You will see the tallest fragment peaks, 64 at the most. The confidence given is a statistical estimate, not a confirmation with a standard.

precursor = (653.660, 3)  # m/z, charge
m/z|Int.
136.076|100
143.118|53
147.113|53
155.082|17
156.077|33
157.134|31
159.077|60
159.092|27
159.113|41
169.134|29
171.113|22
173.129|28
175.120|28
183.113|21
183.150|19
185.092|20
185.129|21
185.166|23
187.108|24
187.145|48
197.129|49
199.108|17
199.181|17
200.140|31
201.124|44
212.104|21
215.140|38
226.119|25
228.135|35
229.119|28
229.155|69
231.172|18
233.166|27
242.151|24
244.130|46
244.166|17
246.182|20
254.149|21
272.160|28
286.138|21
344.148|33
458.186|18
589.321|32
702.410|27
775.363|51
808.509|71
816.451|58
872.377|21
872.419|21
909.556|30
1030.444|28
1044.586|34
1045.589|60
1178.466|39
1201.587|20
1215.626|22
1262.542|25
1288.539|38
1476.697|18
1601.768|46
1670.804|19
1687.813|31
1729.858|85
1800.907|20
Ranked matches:
1) SALDDNKDGNINIDDLVK	99%
PTMs: none
Elemental formula: C81H135N23O33
Monoisotopic mass: 1957.9593 Da
Share of listed intensity explained: 25%
Backbone bonds with an ion: 9 of 17
Protein match: Mitochondrial proton/calcium exchanger protein (Letm1, Q9Z2I0)
Residues: 672-689
Specificity: one end was not made by the enzyme
Peak assignments: {"y2-NH3+": 229.155, "b2+": 159.077, "y7+": 816.451, "y1+": 147.113, "int LDD": 344.148, "y5+": 589.321, "y15+": 1687.813, "b3+": 272.160, "b10+": 1030.444, "y6+": 702.410, "y11+": 1215.626, "b3-H2O+": 254.149, "y2+": 246.182, "y16+": 1800.907, "y15-NH3+": 1670.804, "a3+": 244.166}

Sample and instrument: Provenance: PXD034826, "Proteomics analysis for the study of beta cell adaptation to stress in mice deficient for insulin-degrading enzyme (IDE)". Sample: Mus musculus. The sample: strain: NOD; material: pancreatic islets. For digestion, trypsin was used. The experiment used timsTOF as its mass spectrometer. Fragment m/z values are singly charged equivalents where a charge could be assigned, and as recorded otherwise.